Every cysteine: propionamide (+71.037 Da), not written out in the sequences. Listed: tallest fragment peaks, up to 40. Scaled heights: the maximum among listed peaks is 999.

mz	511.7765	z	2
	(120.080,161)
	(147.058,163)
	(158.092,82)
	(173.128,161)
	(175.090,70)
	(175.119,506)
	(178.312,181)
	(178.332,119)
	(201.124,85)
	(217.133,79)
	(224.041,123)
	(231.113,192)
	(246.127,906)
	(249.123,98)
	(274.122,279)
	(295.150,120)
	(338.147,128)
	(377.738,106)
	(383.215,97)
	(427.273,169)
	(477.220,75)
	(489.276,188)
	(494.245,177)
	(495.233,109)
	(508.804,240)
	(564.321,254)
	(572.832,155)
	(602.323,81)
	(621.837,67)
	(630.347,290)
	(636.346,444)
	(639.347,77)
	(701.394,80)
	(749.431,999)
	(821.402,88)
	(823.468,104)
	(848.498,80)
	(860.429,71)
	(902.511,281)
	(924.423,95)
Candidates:
1. CVIFNSLR (prob. 99%)
Mods: only the fixed ones | Molecular formula: C45H75N13O12S | Calculated monoisotopic mass: 1021.5379 Da | Precursor error: +0.5 ppm | Matched intensity: 52% | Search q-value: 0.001
Peak identities:
	(120.080,161) (Imm-F)
	(147.058,163) (a1)
	(158.092,82) (y1-NH3)
	(173.128,161) (internal SL-CO)
	(175.090,70) (n/a)
	(175.119,506) (y1)
	(178.312,181) (n/a)
	(178.332,119) (n/a)
	(201.124,85) (internal SL)
	(217.133,79) (n/a)
	(224.041,123) (n/a)
	(231.113,192) (n/a)
	(246.127,906) (a2)
	(249.123,98) (n/a)
	(274.122,279) (b2)
	(295.150,120) (n/a)
	(338.147,128) (n/a)
	(377.738,106) (n/a)
	(383.215,97) (n/a)
	(427.273,169) (n/a)
	(477.220,75) (n/a)
	(489.276,188) (y4)
	(494.245,177) (n/a)
	(495.233,109) (n/a)
	(508.804,240) (n/a)
	(564.321,254) (n/a)
	(572.832,155) (n/a)
	(602.323,81) (n/a)
	(621.837,67) (n/a)
	(630.347,290) (n/a)
	(636.346,444) (y5)
	(639.347,77) (n/a)
	(701.394,80) (n/a)
	(749.431,999) (y6)
	(821.402,88) (n/a)
	(823.468,104) (n/a)
	(848.498,80) (y7)
	(860.429,71) (n/a)
	(902.511,281) (n/a)
	(924.423,95) (n/a)

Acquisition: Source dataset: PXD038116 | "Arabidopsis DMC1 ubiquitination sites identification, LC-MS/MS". Sample details: organism: Arabidopsis thaliana; material: recombinant DMC1 protein purified from Escherichia coli; treatment: in vitro ubiquitination assay. Digestion protease: trypsin. Instrument used: Orbitrap Fusion Lumos.